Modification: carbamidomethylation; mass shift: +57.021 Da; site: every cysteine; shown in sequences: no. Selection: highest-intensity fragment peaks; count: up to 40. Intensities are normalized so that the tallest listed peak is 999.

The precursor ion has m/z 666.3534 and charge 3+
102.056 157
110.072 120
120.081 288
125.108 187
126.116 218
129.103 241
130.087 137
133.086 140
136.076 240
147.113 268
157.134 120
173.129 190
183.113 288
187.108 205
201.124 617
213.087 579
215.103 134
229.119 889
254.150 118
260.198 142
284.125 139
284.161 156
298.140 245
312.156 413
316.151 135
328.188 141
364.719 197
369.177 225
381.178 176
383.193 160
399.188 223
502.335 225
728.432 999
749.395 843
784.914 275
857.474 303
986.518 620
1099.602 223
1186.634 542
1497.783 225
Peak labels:
502.335 → y5
728.432 → y7
364.719 → y7²⁺
857.474 → y8
986.518 → y9
1099.602 → y10
1186.634 → y11
1497.783 → y14
749.395 → y14²⁺
784.914 → y15²⁺
229.119 → b2
328.188 → b3
187.108 → y2-NH3
201.124 → a2
213.087 → internal PD
215.103 → internal DV
284.125 → internal APD
298.140 → internal DVT-H2O
312.156 → internal PDV
316.151 → internal DVT
383.193 → internal APDV
399.188 → internal PDVS
102.056 → Imm-E
Candidates:
#1 IDVTAPDVSIEEPEGKLKG: confident
Share of listed intensity explained: 72%; Bonds covered: 10 of 18; Source protein: Neuroblast differentiation-associated protein AHNAK (AHNAK, Q09666); Residues: 785-803; Observed mass: 1996.038 Da; Residues whose order the peaks leave open: I1-D2, P6-V8, P13-E14, G15-G19

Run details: Sample species: Homo sapiens. Fragmentation type: HCD.